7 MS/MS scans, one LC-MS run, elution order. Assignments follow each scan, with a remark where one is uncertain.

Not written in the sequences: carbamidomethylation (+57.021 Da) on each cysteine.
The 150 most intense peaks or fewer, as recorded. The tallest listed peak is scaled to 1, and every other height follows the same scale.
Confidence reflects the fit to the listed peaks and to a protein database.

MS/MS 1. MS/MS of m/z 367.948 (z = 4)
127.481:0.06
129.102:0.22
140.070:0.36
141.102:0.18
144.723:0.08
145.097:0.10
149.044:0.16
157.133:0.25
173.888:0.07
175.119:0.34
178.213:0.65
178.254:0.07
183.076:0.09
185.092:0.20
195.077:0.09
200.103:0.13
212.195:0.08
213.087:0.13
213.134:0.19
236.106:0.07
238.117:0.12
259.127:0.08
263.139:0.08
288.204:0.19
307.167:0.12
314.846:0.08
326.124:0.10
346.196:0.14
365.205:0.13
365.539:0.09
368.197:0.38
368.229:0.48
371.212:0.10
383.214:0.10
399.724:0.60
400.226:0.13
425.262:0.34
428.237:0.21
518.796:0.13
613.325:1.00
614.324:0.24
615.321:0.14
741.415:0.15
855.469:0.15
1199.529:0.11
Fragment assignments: y1+ 175.119, y2+ 288.204, y3+ 425.262, y3++ 213.134, y5+ 613.325, y5++ 307.167, y6+ 855.469, y6++ 428.237, b2-H2O+ 213.087, y5+ iso1 614.324
Peptide call: ETAQAIK(+114.04)GMHIR (confidence 90%)
Calculated monoisotopic mass: 1467.7616 Da
Backbone bonds with an ion: 5 of 11
Species: Homo sapiens
Order taken from the database: E1-I6, G8-M9

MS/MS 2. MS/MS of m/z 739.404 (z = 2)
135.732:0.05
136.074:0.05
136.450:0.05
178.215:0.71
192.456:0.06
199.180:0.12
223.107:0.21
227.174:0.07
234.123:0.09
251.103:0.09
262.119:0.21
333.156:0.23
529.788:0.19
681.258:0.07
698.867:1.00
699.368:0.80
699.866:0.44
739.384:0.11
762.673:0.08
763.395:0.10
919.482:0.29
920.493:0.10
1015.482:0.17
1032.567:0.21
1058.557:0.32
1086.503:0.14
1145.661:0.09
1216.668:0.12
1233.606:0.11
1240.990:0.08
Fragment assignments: y6+ 763.395, y8+ 919.482, y9+ 1032.567, y10+ 1145.661, b2+ 262.119, b3+ 333.156, a2+ 234.123, y8+ iso1 920.493
Peptide call: NFALLGVGTSK(+114.04)EK (confidence 85%) or NFALLGVGTSKEK(+114.04) (confidence 5%)
Calculated monoisotopic mass: 1476.7936 Da
Backbone bonds with an ion: 5 of 12
Species: Homo sapiens
Order taken from the database: N1-F2, G6-V7, G8-K13

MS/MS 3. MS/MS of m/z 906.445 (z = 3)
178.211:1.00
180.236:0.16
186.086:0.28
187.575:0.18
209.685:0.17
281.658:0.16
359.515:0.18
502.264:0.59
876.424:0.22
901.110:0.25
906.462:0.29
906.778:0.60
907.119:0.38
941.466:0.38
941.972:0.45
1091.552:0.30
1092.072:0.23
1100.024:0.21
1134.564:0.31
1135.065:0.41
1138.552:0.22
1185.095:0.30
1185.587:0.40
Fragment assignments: y4+ 502.264, y7+ 876.424, y9+ 1138.552, y18++ 941.466, y21++ 1134.564, y22++ 1185.095, b2+ 186.086, b21-NH3++ 1100.024, y18++ iso1 941.972, y21++ iso1 1135.065, y22++ iso1 1185.587
Peptide call: GQYTSGK(+114.04)GSSAVGLTAYVMKDPETR (confidence 90%)
Calculated monoisotopic mass: 2716.3126 Da
Backbone bonds with an ion: 7 of 24
Species: Homo sapiens
Order taken from the database: G1-Q2, S5-K7, G8-A16, Y17-V18, M19-D21, P22-R25

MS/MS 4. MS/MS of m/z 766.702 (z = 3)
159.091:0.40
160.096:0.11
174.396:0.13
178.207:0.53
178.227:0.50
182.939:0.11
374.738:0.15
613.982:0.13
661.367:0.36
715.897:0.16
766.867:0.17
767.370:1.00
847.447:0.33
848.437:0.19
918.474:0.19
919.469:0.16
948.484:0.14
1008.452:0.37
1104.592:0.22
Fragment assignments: y5+ 661.367, y6+ 847.447, y7+ 918.474, y9+ 1104.592, b9+ 1008.452, immonium W 159.091, immonium W iso1 160.096
Peptide call: QEQAHDDAIWSVAWGTNK(+114.04)K (confidence 85%)
Calculated monoisotopic mass: 2297.0825 Da
Backbone bonds with an ion: 5 of 18
Species: Homo sapiens
Order taken from the database: Q1-I9, S11-V12, G15-K19

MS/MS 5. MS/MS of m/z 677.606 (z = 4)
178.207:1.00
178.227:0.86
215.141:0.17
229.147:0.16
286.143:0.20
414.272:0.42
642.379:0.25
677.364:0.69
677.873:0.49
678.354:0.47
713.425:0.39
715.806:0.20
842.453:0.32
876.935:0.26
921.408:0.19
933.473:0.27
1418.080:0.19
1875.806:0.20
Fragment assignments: y4+ 414.272, y6+ 642.379, y7+ 713.425, y8+ 842.453, b15++ 876.935, b16++ 933.473
Peptide call: LYAVHQEGNK(+114.04)NVGLDIEAEVPAVK (confidence 60%)

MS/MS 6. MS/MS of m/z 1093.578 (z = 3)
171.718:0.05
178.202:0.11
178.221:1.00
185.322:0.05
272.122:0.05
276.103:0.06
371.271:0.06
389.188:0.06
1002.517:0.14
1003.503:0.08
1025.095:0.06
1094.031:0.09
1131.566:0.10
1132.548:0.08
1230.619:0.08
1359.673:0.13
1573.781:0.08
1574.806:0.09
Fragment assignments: y9+ 1002.517, y10+ 1131.566, y11+ 1230.619, y12+ 1359.673, y14+ 1573.781, b14-H2O+ 1574.806, M(+15.99)QI internal 389.188
Peptide call: GGM(+15.99)QIFVKTLTGK(+114.04)TITLEVEPSDTIENVK (confidence 30%) or GGM(+15.99)QIFVK(+114.04)TLTGKTITLEVEPSDTIENVK (confidence 30%)

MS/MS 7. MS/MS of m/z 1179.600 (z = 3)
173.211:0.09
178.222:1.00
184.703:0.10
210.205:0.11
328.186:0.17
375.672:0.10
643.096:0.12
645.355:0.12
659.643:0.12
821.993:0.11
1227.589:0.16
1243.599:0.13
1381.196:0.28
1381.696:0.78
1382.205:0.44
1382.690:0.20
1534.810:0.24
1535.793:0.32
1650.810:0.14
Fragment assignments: y12+ 1534.810, y25++ 1381.196, b3+ 328.186, b6+ 645.355, y25++ iso1 1381.696, y25++ iso2 1382.205
Peptide call: VIDVFAMPQSGTGVSVEAVDPVFQAK(+114.04)MLDMLK (confidence 50%) or VIDVFAMPQSGTGVSVEAVDPVFQAKMLDMLK(+114.04) (confidence 10%)

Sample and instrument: The biological material was derived from Homo sapiens. Recorded for this sample: strain: HEK293T; material: cells; genotype: mysterin RING finger and ATPase mutant (H4014N/K2426A/K2775A) overexpression; extract: K-ε-GG ubiquitin remnant peptide enrichment. Cleaved with trypsin. Tandem mass spectra were obtained on Orbitrap Fusion Lumos by means of HCD fragmentation.